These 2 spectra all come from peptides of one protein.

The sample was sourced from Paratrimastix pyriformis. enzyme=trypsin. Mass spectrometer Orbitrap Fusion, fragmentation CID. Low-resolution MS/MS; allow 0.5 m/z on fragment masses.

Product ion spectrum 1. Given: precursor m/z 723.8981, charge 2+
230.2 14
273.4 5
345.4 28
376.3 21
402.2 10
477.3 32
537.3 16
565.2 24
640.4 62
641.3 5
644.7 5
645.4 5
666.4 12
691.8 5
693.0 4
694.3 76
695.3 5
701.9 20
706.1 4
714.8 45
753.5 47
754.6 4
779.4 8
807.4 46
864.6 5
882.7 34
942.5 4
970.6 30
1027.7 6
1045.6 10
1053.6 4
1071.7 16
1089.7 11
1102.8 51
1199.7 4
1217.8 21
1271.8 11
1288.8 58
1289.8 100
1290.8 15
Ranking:
1. [TMT6plex]-DGYEIYTK[TMT6plex], 99%
Ions assigned:
230.2 14 ?
273.4 5 ?
345.4 28 b1
376.3 21 y1
402.2 10 b2
477.3 32 y2
537.3 16 a3
565.2 24 b3
640.4 62 y3
641.3 5 y3 M+1
644.7 5 ?
645.4 5 ?
666.4 12 a4
691.8 5 ?
693.0 4 ?
694.3 76 b4
695.3 5 b4 M+1
701.9 20 ?
706.1 4 ?
714.8 45 precursor-H2O^2+
753.5 47 y4
754.6 4 y4 M+1
779.4 8 a5
807.4 46 b5
864.6 5 y5-H2O
882.7 34 y5
942.5 4 a6
970.6 30 b6
1027.7 6 y6-H2O
1045.6 10 y6
1053.6 4 b7-H2O
1071.7 16 b7
1089.7 11 ?
1102.8 51 y7
1199.7 4 ?
1217.8 21 ?
1271.8 11 ?
1288.8 58 ?
1289.8 100 ?
1290.8 15 ?

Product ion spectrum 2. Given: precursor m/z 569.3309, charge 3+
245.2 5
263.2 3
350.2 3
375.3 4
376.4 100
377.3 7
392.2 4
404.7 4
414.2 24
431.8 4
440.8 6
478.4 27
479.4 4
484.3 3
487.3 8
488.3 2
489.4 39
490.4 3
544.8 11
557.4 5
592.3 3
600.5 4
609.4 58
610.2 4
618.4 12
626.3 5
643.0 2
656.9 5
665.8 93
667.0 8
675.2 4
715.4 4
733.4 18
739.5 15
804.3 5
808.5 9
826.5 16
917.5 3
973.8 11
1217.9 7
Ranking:
1. [TMT6plex]-AIPDLSFDELK[TMT6plex], 99%
Ions assigned:
245.2 5 y2^2+
263.2 3 ?
350.2 3 ?
375.3 4 ?
376.4 100 y1
377.3 7 y1 M+1
392.2 4 ?
404.7 4 b6-H2O^2+
414.2 24 b2 or b6^2+
431.8 4 y5-H2O^2+
440.8 6 y5^2+
478.4 27 b7-H2O^2+
479.4 4 ?
484.3 3 y6^2+
487.3 8 b7^2+
488.3 2 ?
489.4 39 y2
490.4 3 y2 M+1
544.8 11 b8^2+
557.4 5 ?
592.3 3 ?
600.5 4 ?
609.4 58 b9^2+
610.2 4 ?
618.4 12 y3
626.3 5 b4
643.0 2 ?
656.9 5 b10-H2O^2+
665.8 93 b10^2+
667.0 8 ?
675.2 4 ?
715.4 4 y4-H2O
733.4 18 y4
739.5 15 b5
804.3 5 ?
808.5 9 b6-H2O
826.5 16 b6
917.5 3 ?
973.8 11 b7
1217.9 7 ?

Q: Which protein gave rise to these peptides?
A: Hydrogenase maturase HydE (PAPYR_4383, M4QSW6).

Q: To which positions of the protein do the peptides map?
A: AIPDLSFDELK (68-78), DGYEIYTK (389-396).

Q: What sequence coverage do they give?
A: 19 of 458 residues (4%).